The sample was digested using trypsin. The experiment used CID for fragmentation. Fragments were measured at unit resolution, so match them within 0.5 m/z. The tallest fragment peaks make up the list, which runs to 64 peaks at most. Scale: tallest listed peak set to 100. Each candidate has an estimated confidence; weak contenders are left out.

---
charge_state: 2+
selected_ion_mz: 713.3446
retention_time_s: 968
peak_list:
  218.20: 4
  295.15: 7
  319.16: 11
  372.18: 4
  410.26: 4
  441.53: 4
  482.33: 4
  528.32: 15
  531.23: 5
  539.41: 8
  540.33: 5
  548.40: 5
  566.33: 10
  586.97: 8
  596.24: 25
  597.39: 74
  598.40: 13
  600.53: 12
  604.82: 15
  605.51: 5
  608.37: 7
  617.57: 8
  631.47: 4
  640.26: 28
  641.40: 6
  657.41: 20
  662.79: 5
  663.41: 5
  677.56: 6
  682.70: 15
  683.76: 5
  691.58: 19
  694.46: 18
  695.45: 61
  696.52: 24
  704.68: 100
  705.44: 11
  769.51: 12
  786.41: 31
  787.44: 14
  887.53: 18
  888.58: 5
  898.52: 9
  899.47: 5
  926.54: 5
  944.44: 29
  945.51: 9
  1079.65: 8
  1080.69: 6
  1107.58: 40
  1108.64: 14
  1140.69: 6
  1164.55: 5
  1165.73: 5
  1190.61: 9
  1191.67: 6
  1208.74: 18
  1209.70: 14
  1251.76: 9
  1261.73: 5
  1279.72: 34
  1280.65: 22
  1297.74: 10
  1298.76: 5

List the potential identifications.
RELEEETGYTAK
How sure: confident

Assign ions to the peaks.
218.20 is y2 | 319.16 is y3 | 482.33 is y4 | 539.41 is y5 | 769.51 is y7 | 898.52 is y8 | 1140.69 is y10 | 528.32 is b4 | 657.41 is b5 | 786.41 is b6 | 887.53 is b7 | 944.44 is b8 | 1107.58 is b9 | 1208.74 is b10 | 604.82 is b10^2 | 1279.72 is b11 | 926.54 is b8-H2O | 1190.61 is b10-H2O | 1261.73 is b11-H2O | 704.68 is p-H2O^2 | 787.44 is b6 isotope | 888.58 is b7 isotope | 899.47 is y8 isotope | 945.51 is b8 isotope | 1108.64 is b9 isotope | 1209.70 is b10 isotope | 1280.65 is b11 isotope

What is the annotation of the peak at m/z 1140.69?
The ion y10 gives the peak at m/z 1140.69; it corresponds to the last 10 residues (LEEETGYTAK), charge 1+.

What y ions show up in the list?
y2, y3, y4, y5, y7, y8 and y10.

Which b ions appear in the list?
b4, b5, b6, b7, b8, b9, b10 and b11.

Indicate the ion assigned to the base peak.
m/z: 704.68 | Ion: p-H2O^2 | Description: the whole peptide after loss of water